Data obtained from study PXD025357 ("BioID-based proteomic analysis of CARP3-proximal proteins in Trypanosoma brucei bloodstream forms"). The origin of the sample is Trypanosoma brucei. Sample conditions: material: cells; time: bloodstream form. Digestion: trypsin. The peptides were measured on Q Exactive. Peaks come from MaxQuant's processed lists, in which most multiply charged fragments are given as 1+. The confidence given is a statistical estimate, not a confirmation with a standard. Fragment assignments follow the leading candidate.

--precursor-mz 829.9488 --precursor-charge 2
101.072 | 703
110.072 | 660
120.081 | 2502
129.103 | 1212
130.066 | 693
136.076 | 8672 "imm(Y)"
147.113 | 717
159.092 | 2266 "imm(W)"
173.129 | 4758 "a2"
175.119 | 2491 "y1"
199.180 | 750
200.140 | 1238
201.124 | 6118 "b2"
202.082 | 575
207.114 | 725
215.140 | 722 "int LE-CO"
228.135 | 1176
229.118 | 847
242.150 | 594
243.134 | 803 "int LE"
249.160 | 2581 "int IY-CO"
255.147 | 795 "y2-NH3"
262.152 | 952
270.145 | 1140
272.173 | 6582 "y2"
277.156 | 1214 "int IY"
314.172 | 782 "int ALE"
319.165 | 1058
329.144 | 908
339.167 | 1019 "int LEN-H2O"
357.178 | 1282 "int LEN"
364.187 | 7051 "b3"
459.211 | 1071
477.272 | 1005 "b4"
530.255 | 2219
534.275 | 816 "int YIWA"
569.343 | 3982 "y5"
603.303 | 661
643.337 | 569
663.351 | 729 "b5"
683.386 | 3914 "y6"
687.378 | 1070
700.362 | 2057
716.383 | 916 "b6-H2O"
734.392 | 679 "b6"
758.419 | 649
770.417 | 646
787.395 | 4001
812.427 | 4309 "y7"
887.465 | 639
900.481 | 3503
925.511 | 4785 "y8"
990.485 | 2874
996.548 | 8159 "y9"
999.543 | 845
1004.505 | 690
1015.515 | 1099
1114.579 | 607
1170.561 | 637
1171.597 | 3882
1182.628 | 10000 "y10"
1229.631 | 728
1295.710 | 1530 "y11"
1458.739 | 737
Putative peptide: SIYIWALENPSIPR (prob. 99%)
Mods: none
Matched intensity: 66%
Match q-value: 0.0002
Species: Trypanosoma brucei
Neutral mass: 1657.883 Da
Order not shown by the fragments: S1-I2, P10-I12